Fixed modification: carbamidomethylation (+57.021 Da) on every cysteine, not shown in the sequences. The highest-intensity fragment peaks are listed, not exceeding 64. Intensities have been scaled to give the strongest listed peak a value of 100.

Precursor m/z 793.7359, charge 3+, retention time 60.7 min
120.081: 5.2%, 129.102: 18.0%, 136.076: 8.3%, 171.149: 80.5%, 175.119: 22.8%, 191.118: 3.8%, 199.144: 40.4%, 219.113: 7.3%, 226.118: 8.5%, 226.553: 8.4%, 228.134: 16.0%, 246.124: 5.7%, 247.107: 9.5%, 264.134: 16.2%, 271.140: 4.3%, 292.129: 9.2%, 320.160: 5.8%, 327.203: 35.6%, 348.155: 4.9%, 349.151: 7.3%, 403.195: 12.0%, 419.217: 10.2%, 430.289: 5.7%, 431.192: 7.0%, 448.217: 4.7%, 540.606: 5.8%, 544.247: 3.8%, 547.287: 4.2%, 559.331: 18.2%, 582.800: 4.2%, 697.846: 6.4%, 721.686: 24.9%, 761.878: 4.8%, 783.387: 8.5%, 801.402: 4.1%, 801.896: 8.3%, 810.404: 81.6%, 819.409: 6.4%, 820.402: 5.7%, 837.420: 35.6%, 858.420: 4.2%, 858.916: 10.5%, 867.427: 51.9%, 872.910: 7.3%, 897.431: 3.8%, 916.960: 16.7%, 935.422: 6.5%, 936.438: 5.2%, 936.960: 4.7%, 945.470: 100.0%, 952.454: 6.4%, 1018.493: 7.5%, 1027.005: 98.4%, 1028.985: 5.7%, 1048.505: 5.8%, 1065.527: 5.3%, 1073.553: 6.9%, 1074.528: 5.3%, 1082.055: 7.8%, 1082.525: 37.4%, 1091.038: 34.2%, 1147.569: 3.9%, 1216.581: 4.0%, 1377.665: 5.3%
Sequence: VVQYGVNPQTEVIDYDEVRR
Estimated confidence: 99%
PTMs: none
Calculated mass: 2378.1866 Da
Precursor error: -0.3 ppm
Intensity explained: 83%
Backbone bonds with an ion: 15 of 19
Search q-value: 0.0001
Protein: Serine hydroxymethyltransferase (glyA, H9UAC1)
Location: 139-158
Species: Fervidobacterium pennivorans
Neutral mass: 2378.186 Da
Residues whose order the peaks leave open: T10-E11, Y15-D16, V18-R19
Marked peaks:
136.076 Y immonium
171.149 a2
175.119 y1
199.144 b2
226.118 int(PQ)
228.134 int(VQ)
264.134 int(QY-CO)
271.140 int(GVN)
292.129 int(QY)
320.160 int(YGV)
327.203 b3
349.151 int(QYG)
419.217 y6++
430.289 y3
448.217 int(VQYG)
547.287 b5
559.331 y4
582.800 y9++
697.846 y11++
761.878 y12++
801.402 y13-H2O++
801.896 y13-NH3++
810.404 y13++
819.409 y6-H2O
820.402 y6-NH3
837.420 y6
858.420 y14-H2O++
858.916 y14-NH3++
867.427 y14++
916.960 y15++
935.422 y7-NH3
936.960 y16-NH3++
945.470 y16++
952.454 y7
1018.493 y17-NH3++
1027.005 y17++
1048.505 y8-NH3
1065.527 y8
1082.525 y18-NH3++
1091.038 y18++
1147.569 y9-NH3
1377.665 y11-NH3

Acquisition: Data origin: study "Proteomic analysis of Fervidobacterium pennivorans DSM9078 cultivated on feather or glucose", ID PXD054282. The sample was taken from Fervidobacterium pennivorans DSM 9078. Conditions of this sample: strain: DSM 9078; genome: CP003260. Enzyme used for proteolysis: trypsin. Instrument = Orbitrap Exploris 480.